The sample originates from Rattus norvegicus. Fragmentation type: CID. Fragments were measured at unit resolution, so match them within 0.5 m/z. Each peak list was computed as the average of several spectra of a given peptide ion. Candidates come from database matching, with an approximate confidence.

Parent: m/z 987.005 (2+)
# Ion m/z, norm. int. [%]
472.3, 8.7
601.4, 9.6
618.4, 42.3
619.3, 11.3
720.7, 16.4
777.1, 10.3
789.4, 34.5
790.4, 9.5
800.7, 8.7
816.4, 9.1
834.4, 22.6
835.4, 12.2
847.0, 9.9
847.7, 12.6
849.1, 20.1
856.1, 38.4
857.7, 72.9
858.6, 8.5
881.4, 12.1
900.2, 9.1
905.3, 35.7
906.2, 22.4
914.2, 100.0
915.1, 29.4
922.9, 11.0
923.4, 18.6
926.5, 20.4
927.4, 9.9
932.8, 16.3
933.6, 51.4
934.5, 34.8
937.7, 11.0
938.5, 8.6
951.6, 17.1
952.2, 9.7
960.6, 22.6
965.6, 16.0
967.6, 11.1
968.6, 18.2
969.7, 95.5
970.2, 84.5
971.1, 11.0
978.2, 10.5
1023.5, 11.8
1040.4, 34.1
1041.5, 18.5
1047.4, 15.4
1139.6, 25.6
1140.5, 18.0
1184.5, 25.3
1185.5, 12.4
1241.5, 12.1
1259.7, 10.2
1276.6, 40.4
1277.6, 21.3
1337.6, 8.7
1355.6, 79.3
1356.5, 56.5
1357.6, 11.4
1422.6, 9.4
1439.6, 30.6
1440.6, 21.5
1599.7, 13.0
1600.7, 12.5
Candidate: VYGTIYHVNHGNPFNLK (confident)
Molecular formula: C92H133N25O24 | Cleavages seen: 13 of 16 | Protein match: Glycine N-acyltransferase (Glyat, Q5PQT3) | Position in protein: 28-44
Peak annotations: {"b16++": 914.2, "b12": 1355.6, "b12 13C": 1356.5, "b8": 933.6, "y5": 618.4, "y11": 1276.6, "y15++": 856.1, "b8 13C": 934.5, "y7": 789.4, "y9": 1040.4, "y12": 1439.6, "y10": 1139.6, "b10": 1184.5, "b7": 834.4, "y12 13C": 1440.6, "y11 13C": 1277.6, "y8": 926.5, "y9 13C": 1041.5, "y10 13C": 1140.5, "b9": 1047.4, "b14": 1599.7, "b14 13C": 1600.7, "b10 13C": 1185.5, "b7 13C": 835.4, "b11": 1241.5, "y9-NH3": 1023.5, "y5 13C": 619.3, "y16++": 937.7, "p-H2O++": 978.2, "y13++": 777.1, "y8 13C": 927.4, "y5-NH3": 601.4, "y7 13C": 790.4, "b7-H2O": 816.4, "b12-H2O": 1337.6}